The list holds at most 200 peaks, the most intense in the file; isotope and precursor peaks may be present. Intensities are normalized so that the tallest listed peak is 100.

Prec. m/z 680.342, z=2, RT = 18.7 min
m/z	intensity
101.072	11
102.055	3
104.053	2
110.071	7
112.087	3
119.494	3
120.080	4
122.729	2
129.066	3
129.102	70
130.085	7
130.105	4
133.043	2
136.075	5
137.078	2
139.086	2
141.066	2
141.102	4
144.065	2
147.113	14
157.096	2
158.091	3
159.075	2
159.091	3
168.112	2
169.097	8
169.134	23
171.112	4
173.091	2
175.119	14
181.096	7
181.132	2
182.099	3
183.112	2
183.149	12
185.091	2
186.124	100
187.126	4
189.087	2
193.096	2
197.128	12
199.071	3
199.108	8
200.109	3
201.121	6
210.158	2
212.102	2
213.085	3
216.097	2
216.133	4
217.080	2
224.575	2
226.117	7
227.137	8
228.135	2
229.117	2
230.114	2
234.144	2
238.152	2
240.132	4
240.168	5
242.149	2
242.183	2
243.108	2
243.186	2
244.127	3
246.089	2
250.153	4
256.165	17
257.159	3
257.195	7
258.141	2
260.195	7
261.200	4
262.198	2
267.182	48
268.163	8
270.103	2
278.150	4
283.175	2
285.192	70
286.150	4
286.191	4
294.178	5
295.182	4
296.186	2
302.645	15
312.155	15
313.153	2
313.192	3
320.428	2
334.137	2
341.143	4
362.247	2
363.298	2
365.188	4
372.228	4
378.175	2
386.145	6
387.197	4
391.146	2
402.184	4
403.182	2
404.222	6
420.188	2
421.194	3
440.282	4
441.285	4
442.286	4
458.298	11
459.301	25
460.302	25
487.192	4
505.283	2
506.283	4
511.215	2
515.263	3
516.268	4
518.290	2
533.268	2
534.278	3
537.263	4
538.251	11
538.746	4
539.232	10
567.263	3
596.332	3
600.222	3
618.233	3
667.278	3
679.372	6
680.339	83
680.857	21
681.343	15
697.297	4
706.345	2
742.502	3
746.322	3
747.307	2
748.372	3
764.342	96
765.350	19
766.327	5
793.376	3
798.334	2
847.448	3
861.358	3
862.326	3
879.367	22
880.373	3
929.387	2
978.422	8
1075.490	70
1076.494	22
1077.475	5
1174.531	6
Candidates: {"GKVPVDPQC[Carbamidomethyl]TMK": "confident"}
Modified residues: carbamidomethylation on C9; Calculated mass: 1358.6686 Da; Backbone bonds with an ion: 7 of 11; Source protein: Poly [ADP-ribose] polymerase (A0A068Y2J1); Species: Echinococcus multilocularis; Neutral mass: 1358.669 Da
Peak labels: y1 +K at 147.113, y2 +M at 278.150, y4 +C[Carbamidomethyl]T at 539.232, y6 +PQ at 764.342, y7 +D at 879.367, y9 +PV at 1075.490, y9++ at 538.251, b2 +GK at 186.124, b3 +V at 285.192, b6 +PVD at 596.332, y1-H2O at 129.102, y1-NH3 at 130.085, y6-H2O at 746.322, y6-NH3 at 747.307, y7-H2O at 861.358, b2-H2O at 168.112, b2-NH3 at 169.097, b3-H2O at 267.182, b3-NH3 at 268.163, a3 at 257.195, prec++ at 680.339, int. VP-CO at 169.134, int. DP-CO at 185.091, int. VP at 197.128, int. DP at 213.085, int. PQ at 226.117, int. PVD at 312.155, int. DPQ at 341.143, int. PQC[Carbamidomethyl]T at 487.192, int. PVDPQ at 537.263, int. PQC[Carbamidomethyl]TM at 618.233, int. PVDPQC[Carbamidomethyl] at 697.297, imm(Q) at 101.072, imm(M) at 104.053, imm(C(cam)) at 133.043, y1-H2O isotope at 130.105, b2 isotope at 187.126, y6 isotope at 765.350, y7 isotope at 880.373, y9 isotope at 1076.494

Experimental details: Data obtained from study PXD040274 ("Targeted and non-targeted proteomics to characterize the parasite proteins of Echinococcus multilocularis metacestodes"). Species: Echinococcus multilocularis. Recorded for this sample: material: metacestode vesicle tissue; method: nanoLC C18, Q Exactive, data-dependent label-free. Proteins were proteolysed with trypsin. Fragmentation | HCD.